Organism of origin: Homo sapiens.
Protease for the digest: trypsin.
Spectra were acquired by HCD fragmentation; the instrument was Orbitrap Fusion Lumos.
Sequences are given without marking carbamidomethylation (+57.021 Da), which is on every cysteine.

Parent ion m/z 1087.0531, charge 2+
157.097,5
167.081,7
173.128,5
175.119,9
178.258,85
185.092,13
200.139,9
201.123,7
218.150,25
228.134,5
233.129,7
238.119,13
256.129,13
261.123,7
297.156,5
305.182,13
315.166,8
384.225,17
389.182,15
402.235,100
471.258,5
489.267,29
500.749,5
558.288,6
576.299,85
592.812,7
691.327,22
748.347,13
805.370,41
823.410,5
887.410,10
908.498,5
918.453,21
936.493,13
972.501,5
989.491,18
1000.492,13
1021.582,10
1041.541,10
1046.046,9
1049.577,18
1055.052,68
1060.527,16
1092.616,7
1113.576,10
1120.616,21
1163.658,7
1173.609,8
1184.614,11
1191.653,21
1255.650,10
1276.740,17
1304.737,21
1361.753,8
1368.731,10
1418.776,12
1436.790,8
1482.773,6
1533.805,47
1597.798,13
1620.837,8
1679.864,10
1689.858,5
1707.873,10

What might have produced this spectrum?
M[+15.9949]RYVASYLLAALGGN[+0.9840]SSPSAK
Est. probability: 0.99

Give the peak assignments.
157.097 [internal SP-CO], 167.081 [internal SP-H2O], 185.092 [internal SP], 200.139 [y(2)-H2O], 201.123 [y(2)-NH3], 218.150 [y(2)], 228.134 [internal LGG], 238.119 [internal PSA-H2O], 256.129 [internal PSA], 305.182 [y(3)], 384.225 [y(4)-H2O], 402.235 [y(4)], 471.258 [y(5)-H2O], 489.267 [y(5)], 558.288 [y(6)-H2O], 576.299 [y(6)], 592.812 [b(10) 2+], 691.327 [y(7)], 748.347 [y(8)], 805.370 [y(9)], 823.410 [b(7)-CH4SO], 887.410 [b(7)], 918.453 [y(10)], 936.493 [b(8)-CH4SO], 972.501 [a(8)], 989.491 [y(11)], 1000.492 [b(8)], 1049.577 [b(9)-CH4SO], 1055.052 [prec-CH4SO 2+], 1060.527 [y(12)], 1113.576 [b(9)], 1120.616 [b(10)-CH4SO], 1173.609 [y(13)], 1184.614 [b(10)], 1191.653 [b(11)-CH4SO], 1255.650 [b(11)], 1304.737 [b(12)-CH4SO], 1361.753 [b(13)-CH4SO], 1368.731 [b(12)], 1418.776 [b(14)-CH4SO], 1482.773 [b(14)], 1533.805 [b(15)-CH4SO], 1597.798 [b(15)], 1620.837 [b(16)-CH4SO], 1689.858 [y(18)-NH3], 1707.873 [b(17)-CH4SO]

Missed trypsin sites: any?
Missed after R2; count 1.

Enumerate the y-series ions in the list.
y2, y3, y4, y5, y6, y7, y8, y9, y10, y11, y12 and y13.

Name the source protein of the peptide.
Large ribosomal subunit protein P2 (RPLP2, P05387), residues 1 to 21.

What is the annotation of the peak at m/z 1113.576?
That peak, m/z 1113.576, is b(9): the first 9 residues (MRYVASYLL), charge 1+.